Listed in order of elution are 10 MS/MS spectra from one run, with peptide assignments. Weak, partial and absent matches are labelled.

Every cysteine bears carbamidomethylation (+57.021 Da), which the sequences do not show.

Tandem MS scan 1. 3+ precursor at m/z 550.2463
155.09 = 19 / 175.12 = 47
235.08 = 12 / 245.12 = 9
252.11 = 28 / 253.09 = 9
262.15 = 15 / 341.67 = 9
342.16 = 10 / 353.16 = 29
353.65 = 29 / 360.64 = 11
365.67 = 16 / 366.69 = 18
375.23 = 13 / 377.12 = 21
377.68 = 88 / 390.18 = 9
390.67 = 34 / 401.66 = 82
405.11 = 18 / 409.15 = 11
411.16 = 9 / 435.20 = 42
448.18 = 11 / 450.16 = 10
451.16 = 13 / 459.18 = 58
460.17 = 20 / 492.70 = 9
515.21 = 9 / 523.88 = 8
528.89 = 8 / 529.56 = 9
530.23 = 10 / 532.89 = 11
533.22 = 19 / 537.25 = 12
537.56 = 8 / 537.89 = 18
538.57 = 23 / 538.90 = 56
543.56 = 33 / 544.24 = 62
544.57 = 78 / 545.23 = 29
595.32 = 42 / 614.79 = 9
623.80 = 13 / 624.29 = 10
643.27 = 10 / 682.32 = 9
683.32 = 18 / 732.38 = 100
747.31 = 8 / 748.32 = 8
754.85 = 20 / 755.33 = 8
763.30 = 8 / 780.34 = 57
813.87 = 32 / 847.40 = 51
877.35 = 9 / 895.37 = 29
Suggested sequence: HNERQDDHGYISR with a sodium ion in place of a proton (+21.982 Da); the site is not settled (good, 90%)
Fragment annotation:
y6	732.38
precursor-17^3+	544.57
precursor-18^3+	544.24
b7^2+	459.18
b6	780.34
y1	175.12
y5	595.32
y7^2+	435.20
b6^2+	390.67
a3	353.16
b2	252.11
y6^2+	366.69
y2	262.15
y3	375.23
b4	537.25
b2-17	235.08
y2-17	245.12

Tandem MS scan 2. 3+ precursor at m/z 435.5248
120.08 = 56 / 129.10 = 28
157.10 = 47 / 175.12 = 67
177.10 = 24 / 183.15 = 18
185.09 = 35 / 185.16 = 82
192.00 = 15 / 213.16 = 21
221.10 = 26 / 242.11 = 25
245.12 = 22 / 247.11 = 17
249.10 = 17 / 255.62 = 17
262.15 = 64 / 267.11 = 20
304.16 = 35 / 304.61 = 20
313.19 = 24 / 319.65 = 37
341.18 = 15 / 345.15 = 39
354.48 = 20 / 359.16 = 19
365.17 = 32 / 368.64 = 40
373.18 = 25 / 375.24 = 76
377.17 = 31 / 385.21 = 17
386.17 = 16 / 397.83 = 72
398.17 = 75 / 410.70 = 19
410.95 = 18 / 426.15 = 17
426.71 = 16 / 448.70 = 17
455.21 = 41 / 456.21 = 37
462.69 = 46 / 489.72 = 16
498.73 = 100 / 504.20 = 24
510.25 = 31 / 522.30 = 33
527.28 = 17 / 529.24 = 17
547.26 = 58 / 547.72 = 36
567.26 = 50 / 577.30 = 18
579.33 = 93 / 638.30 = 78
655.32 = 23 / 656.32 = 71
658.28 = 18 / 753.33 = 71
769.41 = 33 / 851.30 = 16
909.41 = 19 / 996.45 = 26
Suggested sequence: IPSGVDAGHS(ph)ER (firm, 99%)
PTMs: phosphorylation on S10
Calculated mass: 1303.5558 Da
Backbone bonds with an ion: 8 of 11
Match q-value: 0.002
Fragment annotation:
y10-98^2+	498.73
y6-98	638.30
y11^3+ 13C	398.17
y11^3+	397.83
y7-98	753.33
y1	175.12
y11-98^2+	547.26
y5-98	567.26
y9-98^2+	455.21
y6^2+	368.64
y6-98^2+	319.65
internal PSGVD	456.21
y10^2+	547.72
y2	304.16
y4-98	510.25
y7-98^2+	377.17
y10-98	996.45
internal PSG	242.11
y3-98	373.18
y9^2+	504.20
y4^2+	304.61
y9-98	909.41
internal SGVD	359.16
a2	183.15
y4-98^2+	255.62
y7^2+	426.15
y7	851.30
y8-98^2+	426.71
internal PSGV	341.18

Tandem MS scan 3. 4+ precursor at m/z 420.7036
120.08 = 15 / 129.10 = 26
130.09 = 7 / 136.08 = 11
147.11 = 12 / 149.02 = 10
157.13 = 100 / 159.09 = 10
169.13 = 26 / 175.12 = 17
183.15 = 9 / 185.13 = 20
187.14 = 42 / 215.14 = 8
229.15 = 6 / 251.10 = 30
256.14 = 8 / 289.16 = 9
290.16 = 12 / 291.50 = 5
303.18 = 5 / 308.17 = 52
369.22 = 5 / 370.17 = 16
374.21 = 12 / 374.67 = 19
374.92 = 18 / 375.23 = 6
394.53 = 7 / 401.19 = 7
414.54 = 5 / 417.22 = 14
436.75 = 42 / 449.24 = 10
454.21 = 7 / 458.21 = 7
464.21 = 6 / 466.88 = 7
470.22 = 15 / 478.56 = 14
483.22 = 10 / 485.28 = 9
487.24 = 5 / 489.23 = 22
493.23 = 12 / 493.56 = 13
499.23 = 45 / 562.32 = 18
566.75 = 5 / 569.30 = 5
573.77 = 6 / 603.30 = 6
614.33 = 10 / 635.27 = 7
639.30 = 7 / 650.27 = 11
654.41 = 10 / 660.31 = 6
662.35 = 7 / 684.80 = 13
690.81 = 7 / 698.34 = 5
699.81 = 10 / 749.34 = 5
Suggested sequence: unassigned

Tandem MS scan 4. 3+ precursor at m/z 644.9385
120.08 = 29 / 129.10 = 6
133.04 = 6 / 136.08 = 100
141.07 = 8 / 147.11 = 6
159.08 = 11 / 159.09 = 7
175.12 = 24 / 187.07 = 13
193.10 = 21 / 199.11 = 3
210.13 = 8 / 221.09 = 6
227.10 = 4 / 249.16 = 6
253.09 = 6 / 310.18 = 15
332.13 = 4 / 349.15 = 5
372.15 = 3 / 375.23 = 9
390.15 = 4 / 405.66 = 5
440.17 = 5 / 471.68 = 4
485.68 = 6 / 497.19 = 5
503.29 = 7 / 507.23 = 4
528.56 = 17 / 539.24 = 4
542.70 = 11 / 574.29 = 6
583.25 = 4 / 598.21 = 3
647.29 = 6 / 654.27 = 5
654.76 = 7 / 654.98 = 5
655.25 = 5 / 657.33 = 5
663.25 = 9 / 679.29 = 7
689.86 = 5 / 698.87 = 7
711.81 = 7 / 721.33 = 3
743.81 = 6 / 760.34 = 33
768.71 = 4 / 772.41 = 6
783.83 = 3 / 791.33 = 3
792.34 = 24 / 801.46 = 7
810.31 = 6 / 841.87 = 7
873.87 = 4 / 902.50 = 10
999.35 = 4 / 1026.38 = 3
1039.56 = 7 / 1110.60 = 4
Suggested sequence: GEYPEYQHWM(ox)GLNDR with a sodium ion in place of a proton (+21.982 Da); the site is not settled (good, 90%)
Fragment annotation:
Y immonium	136.08
y12-64^2+	760.34
y12^2+	792.34
y1	175.12
y12^3+	528.56
b2	187.07
a2	159.08
W immonium	159.09
y11-64^2+	711.81
y13-64^2+	841.87
y5	574.29
y11^2+	743.81
y6-64	657.33
y13^2+	873.87
b3-18	332.13
y12-17^2+	783.83
y6	721.33
b5	598.21

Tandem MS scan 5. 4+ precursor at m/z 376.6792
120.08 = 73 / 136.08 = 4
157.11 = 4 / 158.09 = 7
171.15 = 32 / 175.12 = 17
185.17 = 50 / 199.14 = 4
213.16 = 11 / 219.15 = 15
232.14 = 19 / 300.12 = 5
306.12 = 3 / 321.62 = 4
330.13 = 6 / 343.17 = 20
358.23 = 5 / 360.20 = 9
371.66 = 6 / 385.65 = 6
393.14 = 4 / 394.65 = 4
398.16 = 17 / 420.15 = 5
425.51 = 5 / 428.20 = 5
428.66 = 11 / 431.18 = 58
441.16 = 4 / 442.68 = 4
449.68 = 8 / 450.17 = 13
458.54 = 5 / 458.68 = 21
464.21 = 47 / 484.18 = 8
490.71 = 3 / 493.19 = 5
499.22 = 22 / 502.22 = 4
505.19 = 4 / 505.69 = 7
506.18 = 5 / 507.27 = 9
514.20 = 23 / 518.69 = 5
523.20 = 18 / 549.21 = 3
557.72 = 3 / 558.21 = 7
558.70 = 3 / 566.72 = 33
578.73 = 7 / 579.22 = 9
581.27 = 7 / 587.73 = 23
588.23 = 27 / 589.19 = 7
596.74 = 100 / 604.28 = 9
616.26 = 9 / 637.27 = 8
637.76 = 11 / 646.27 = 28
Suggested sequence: LVVFEQENFQGR with a calcium ion in place of two protons (+37.947 Da); the site is not settled (good, 90%)
Fragment annotation:
y9^2+	596.74
F immonium	120.08
a2	185.17
internal VV-28	171.15
y10^2+	646.27
y9-17^2+	588.23
y9-18^2+	587.73
y8-18^2+	514.20
y7^2+	458.68
y3-17	343.17
y2	232.14
y8^2+	523.20
y1	175.12
y7-17^2+	450.17
y10-17^2+	637.76
b2	213.16
y5-17	604.28
y4	507.27
y3	360.20
y10-18^2+	637.27
y7-18^2+	449.68
y1-17	158.09
y6-18^2+	385.65
internal VV	199.14
y6^2+	394.65
y1-18	157.11

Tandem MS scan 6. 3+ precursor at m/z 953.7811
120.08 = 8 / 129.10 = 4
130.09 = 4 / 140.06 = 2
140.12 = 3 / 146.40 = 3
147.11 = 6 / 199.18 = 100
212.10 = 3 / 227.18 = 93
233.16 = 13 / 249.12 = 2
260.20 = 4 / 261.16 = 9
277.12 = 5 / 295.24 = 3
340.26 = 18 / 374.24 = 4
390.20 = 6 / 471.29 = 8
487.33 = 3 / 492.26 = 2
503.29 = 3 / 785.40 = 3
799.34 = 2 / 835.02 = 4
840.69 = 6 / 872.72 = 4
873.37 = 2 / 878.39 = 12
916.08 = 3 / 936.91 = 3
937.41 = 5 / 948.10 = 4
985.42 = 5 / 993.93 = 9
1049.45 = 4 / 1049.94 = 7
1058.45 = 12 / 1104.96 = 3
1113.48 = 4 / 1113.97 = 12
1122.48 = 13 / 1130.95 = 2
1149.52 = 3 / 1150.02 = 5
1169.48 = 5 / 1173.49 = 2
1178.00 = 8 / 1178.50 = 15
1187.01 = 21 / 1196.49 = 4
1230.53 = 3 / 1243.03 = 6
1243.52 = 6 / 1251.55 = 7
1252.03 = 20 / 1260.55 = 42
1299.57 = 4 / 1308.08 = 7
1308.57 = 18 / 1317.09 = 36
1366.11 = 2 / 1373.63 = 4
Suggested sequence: IIIFEQENFQGHSHELNGPCPNLK plus a potassium ion in place of a proton (+37.956 Da), site not determined (good, 90%)
Fragment annotation:
a2	199.18
b2	227.18
y21^2+	1260.55
y22^2+	1317.09
y20^2+	1187.01
y21-17^2+	1252.03
y22-17^2+	1308.57
b3	340.26
y20-17^2+	1178.50
y19^2+	1122.48
internal IF-28	233.16
y19-17^2+	1113.97
y22^3+	878.39
y18^2+	1058.45
internal IF	261.16
y17^2+	993.93
y4	471.29
F immonium	120.08
y20-18^2+	1178.00
y22-18^2+	1308.08
y18-17^2+	1049.94
internal IFE	390.20
y21^3+	840.69
y1	147.11
y17-17^2+	985.42
y16^2+ 13C	937.41
internal FE	277.12
y3	374.24
precursor-17^3+	948.10
y18-18^2+	1049.45
y19-18^2+	1113.48
y23^2+	1373.63
y2	260.20
y1-17	130.09
y1-18	129.10
internal IIFE	503.29
y16^2+	936.91
internal PN	212.10
y7	785.40
b4	487.33
internal FE-28	249.12
y14^2+	799.34

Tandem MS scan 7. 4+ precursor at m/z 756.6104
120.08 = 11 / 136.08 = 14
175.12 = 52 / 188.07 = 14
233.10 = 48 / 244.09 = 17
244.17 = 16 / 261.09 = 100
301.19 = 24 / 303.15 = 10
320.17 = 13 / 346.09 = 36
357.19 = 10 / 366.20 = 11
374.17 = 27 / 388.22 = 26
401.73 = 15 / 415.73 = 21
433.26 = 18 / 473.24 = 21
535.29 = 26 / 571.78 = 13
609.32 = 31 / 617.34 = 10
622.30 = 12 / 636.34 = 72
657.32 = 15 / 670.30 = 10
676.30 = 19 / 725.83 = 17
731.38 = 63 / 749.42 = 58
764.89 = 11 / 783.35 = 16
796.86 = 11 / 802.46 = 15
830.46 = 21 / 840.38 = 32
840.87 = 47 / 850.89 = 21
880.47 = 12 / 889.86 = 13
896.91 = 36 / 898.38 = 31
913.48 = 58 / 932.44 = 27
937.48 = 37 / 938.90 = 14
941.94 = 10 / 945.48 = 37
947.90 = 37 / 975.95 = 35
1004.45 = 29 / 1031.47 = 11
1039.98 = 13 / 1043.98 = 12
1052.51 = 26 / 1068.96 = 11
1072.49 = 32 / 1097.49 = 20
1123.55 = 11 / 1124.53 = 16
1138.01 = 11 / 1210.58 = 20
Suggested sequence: no peptide assigned

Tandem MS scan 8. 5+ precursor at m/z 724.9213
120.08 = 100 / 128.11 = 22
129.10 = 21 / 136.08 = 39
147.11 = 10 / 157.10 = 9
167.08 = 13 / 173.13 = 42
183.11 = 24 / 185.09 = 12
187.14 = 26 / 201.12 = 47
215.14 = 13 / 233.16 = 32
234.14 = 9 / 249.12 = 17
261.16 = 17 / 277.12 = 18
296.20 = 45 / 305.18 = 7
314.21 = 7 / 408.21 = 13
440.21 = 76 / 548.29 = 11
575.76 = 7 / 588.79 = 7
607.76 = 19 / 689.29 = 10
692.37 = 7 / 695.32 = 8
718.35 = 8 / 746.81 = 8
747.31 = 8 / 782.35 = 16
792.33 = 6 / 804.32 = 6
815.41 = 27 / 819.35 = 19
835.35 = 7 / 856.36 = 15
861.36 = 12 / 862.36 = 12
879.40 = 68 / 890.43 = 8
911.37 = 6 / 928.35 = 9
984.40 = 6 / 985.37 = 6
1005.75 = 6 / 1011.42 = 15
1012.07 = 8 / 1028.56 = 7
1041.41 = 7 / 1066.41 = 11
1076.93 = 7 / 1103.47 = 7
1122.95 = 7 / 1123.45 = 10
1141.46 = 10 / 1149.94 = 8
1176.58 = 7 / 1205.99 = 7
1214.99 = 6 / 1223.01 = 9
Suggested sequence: VTLFEGENFQGCKFELNDDYPSLPSM(ox)GWASK with a potassium ion in place of a proton (+37.956 Da) (unlocalised) (good, 90%)
Fragment annotation:
F immonium	120.08
y8^2+	440.21
y8	879.40
b2	201.12
b3-18	296.20
a2	173.13
Y immonium	136.08
internal LF-28	233.16
y8-64	815.41
internal TL-28	187.14
b2-18	183.11
y1-18	129.10
y21^3+	819.35
internal FE	277.12
internal LF	261.16
internal FE-28	249.12
y7	782.35
internal TL	215.14
y8-64^2+	408.21
internal PS-18	167.08
internal PS	185.09
y5	548.29
y1	147.11
b20^2+	1223.01
internal PS-28	157.10
y2	234.14
y7-64	718.35
y6	695.32
b8	890.43
y13^2+ 13C	747.31
y13^2+	746.81
y3	305.18
y11	1176.58
b3	314.21
y11^2+	588.79
y14^2+	804.32

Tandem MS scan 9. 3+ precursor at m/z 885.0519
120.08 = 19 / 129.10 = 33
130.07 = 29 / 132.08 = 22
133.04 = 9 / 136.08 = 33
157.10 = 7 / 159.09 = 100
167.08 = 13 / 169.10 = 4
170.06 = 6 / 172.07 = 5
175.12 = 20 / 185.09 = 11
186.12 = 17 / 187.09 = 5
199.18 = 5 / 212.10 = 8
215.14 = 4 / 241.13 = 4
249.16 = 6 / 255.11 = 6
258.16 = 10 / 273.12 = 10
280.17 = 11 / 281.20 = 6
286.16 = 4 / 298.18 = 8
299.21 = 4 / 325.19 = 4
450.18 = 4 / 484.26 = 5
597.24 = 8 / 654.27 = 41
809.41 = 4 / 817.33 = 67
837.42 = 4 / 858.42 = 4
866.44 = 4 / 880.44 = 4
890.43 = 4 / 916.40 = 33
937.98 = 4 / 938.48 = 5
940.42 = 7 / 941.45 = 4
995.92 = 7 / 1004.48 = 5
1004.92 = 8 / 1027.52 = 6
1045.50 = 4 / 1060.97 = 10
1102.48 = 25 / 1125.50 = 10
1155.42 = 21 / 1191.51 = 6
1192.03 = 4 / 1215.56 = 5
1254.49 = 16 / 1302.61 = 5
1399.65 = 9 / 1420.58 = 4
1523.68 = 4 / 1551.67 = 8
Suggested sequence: GNTMEIQEDDVPSLWVYGFCDR with a sodium ion in place of a proton (+21.982 Da) (unlocalised) (good, 90%)
Fragment annotation:
W immonium	159.09
y6	817.33
y5	654.27
Y immonium	136.08
y7	916.40
y8	1102.48
b10	1155.42
y1	175.12
F immonium	120.08
b11	1254.49
internal PS-18	167.08
internal PS	185.09
internal PSL-18	280.17
b3	273.12
y18^2+	1125.50
internal WV-28	258.16
y17^2+	1060.97
y11	1399.65
C(cam) immonium	133.04
internal PSL	298.18
b14	1551.67
y4	597.24
internal PS-28	157.10
y16-17^2+	995.92
b3-18	255.11
b2	172.07
internal PSLW	484.26
y9	1215.56
y10	1302.61
a14	1523.68
internal WV	286.16
y3	450.18
b13-18	1420.58

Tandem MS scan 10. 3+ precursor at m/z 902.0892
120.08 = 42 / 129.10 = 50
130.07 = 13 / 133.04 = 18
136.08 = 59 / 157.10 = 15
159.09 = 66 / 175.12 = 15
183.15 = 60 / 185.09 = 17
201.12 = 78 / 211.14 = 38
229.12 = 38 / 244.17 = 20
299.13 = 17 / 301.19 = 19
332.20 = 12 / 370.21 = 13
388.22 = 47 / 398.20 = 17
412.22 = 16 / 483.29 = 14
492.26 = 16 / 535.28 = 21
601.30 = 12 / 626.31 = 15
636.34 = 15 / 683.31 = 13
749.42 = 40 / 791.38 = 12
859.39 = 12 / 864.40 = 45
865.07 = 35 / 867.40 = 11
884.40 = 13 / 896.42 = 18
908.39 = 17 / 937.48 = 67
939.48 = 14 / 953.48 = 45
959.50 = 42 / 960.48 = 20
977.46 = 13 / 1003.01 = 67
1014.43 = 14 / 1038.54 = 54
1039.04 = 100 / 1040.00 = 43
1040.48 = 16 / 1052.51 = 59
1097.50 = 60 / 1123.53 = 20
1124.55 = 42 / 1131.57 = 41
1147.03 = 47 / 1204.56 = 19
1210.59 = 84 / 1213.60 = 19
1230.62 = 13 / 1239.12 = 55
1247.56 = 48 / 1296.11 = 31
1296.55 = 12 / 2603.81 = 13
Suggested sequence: LPSNVDQSALSCSLSADGMLTFSGPK with a sodium ion in place of a proton (+21.982 Da) (unlocalised) (good, 90%)
Fragment annotation:
y12	1210.59
y9	937.48
y21^2+	1097.50
a2	183.15
y10	1052.51
y1-18	129.10
y24^2+	1247.56
y22^2+	1147.03
y4	388.22
y25^3+	864.40
F immonium	120.08
y7	749.42
b2	211.14
y25^2+	1296.11
y5	535.28
y2	244.17
y11	1123.53
y3	301.19
precursor-17^3+	896.42
C(cam) immonium	133.04
internal PSN	299.13
internal PSNV	398.20
b4	412.22
y6	636.34
y4-18	370.21

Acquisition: Sampled organism(s): Bos taurus. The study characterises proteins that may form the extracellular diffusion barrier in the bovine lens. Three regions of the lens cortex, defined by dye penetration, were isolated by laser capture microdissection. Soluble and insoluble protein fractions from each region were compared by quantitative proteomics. Experimental condition: material: lens cortex (laser capture microdissected). The peptides result from digestion with trypsin. MS2 spectra: HCD, acquired on Q Exactive Plus.